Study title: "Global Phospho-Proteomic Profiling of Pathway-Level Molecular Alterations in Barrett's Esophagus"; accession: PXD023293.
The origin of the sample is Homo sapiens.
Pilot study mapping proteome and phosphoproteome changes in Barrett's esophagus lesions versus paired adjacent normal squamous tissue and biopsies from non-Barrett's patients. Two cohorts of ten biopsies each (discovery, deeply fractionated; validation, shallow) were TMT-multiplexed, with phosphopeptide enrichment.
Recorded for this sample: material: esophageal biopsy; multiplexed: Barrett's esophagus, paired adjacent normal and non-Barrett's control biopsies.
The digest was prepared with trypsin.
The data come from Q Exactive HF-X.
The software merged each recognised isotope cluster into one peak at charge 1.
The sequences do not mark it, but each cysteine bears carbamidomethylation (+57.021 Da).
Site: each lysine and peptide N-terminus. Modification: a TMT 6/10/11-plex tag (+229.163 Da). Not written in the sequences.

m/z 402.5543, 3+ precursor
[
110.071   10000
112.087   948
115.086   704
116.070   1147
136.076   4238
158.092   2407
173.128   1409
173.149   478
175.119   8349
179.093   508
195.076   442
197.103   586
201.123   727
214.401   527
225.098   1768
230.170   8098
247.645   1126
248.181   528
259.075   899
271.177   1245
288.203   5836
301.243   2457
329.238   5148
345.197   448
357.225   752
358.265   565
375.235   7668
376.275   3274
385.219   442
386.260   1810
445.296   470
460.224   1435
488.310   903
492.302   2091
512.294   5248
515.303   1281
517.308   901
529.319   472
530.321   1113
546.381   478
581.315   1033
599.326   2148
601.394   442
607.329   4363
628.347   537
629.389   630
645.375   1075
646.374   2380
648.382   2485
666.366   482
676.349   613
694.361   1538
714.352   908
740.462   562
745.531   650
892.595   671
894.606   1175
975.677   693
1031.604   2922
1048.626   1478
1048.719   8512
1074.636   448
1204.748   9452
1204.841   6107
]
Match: VYN[Deamidated]SHSLR (very high)
Elemental formula: C50[13C]4H85N14[15N]O16
Mass error: +0.6 ppm
Taxon: Homo sapiens
Precursor neutral mass: 1204.641 Da
Order not shown by the fragments: none
Fragment matches: 175.119 -> y1; 288.203 -> y2; 375.235 -> y3; 512.294 -> y4; 599.326 -> y5; 714.352 -> y6; 329.238 -> b1; 492.302 -> b2; 607.329 -> b3; 694.361 -> b4; 158.092 -> y1-NH3; 271.177 -> y2-NH3; 357.225 -> y3-H2O; 247.645 -> y4-H2O²⁺; 581.315 -> y5-H2O; 676.349 -> b4-H2O; 301.243 -> a1; 666.366 -> a4; 173.128 -> SL-CO internal; 197.103 -> SH-CO internal; 201.123 -> SL internal; 225.098 -> SH internal; 110.071 -> imm(H); 112.087 -> imm(R-NH3); 136.076 -> imm(Y); 230.170 -> cleaved tag